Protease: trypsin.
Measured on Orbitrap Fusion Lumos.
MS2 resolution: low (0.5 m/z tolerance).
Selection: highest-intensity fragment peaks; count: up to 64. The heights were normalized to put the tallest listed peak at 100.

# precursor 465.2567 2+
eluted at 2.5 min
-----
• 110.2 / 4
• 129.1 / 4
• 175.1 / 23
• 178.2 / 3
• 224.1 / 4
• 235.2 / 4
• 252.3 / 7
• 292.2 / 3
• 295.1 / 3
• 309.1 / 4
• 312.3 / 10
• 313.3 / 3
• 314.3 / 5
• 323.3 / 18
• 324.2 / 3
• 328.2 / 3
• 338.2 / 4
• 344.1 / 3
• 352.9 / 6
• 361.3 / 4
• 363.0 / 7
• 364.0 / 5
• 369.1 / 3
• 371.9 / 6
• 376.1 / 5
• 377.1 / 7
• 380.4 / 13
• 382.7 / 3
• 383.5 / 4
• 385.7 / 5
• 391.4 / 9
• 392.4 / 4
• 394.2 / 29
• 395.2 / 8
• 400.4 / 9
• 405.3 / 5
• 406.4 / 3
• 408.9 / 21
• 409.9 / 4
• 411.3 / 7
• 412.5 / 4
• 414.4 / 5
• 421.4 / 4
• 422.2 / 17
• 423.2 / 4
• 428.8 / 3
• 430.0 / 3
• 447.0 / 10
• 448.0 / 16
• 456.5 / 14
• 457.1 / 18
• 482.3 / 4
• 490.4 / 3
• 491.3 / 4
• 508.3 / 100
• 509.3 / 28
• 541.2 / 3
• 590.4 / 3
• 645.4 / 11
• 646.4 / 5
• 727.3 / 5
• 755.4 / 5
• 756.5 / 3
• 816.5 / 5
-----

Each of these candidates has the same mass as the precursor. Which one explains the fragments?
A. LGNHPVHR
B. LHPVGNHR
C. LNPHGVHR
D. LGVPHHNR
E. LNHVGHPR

Best fit: A
b and y ions matched to peaks: 11 for A, 8 for B, 6 for C, 6 for D and 4 for E.

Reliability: 0.99
Identified fragments:
ion	m/z
y1	175.1
y2-NH3	295.1
y2	312.3
y5^2	323.3
y6^2	380.4
y3-NH3 or a4	394.2
y7^2	408.9
y3	411.3
b4	422.2
b4 isotope	423.2
precursor-H2O^2	456.5
y4	508.3
y4 isotope	509.3
a6	590.4
y5	645.4
y5 isotope	646.4
b7	755.4
b7 isotope	756.5
y7	816.5